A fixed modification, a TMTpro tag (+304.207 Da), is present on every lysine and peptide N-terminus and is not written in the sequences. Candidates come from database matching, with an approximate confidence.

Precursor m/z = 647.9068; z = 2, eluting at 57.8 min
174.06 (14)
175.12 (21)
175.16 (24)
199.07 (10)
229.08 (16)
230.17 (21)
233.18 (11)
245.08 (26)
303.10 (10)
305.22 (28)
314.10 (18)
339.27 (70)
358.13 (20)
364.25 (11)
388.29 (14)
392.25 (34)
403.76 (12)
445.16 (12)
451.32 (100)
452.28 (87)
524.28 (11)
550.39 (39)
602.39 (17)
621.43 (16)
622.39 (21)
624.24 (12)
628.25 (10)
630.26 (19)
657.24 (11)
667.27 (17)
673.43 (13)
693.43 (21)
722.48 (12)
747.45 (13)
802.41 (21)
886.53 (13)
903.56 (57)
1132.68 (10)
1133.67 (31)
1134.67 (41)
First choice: SPLAGNK (very strong)
Modified residues: only the fixed ones; Calculated monoisotopic mass: 1293.7902 Da; Precursor error: +6.8 ppm; Explained intensity: 43%; Bonds covered: 5 of 6; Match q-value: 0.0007; Taxon: Mus musculus; Observed mass: 1293.799 Da; Order not shown by the fragments: G5-N6
Annotated peaks:
174.06 (14) (n/a)
175.12 (21) (n/a)
175.16 (24) (n/a)
199.07 (10) (n/a)
229.08 (16) (n/a)
230.17 (21) (n/a)
233.18 (11) (n/a)
245.08 (26) (n/a)
303.10 (10) (n/a)
305.22 (28) (cleaved tag)
314.10 (18) (n/a)
339.27 (70) (n/a)
358.13 (20) (n/a)
364.25 (11) (a(1))
388.29 (14) (n/a)
392.25 (34) (b(1))
403.76 (12) (y(5)++)
445.16 (12) (n/a)
451.32 (100) (y(1))
452.28 (87) (y(6)++)
524.28 (11) (n/a)
550.39 (39) (n/a)
602.39 (17) (b(3))
621.43 (16) (n/a)
622.39 (21) (y(3))
624.24 (12) (n/a)
628.25 (10) (n/a)
630.26 (19) (n/a)
657.24 (11) (n/a)
667.27 (17) (n/a)
673.43 (13) (b(4))
693.43 (21) (y(4))
722.48 (12) (n/a)
747.45 (13) (n/a)
802.41 (21) (n/a)
886.53 (13) (y(6)-NH3)
903.56 (57) (y(6))
1132.68 (10) (n/a)
1133.67 (31) (n/a)
1134.67 (41) (n/a)

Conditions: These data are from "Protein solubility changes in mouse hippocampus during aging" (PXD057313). The sample is from Mus musculus. The study examines how protein solubility changes in the mouse hippocampus during aging, profiling soluble and insoluble protein fractions. Samples from different ages and fractions were labelled with 18-plex TMT, pooled, and fractionated by basic pH reverse phase chromatography, so each run holds all conditions. The proteins were cleaved with trypsin. Spectra were recorded on Orbitrap Exploris 480 using HCD fragmentation.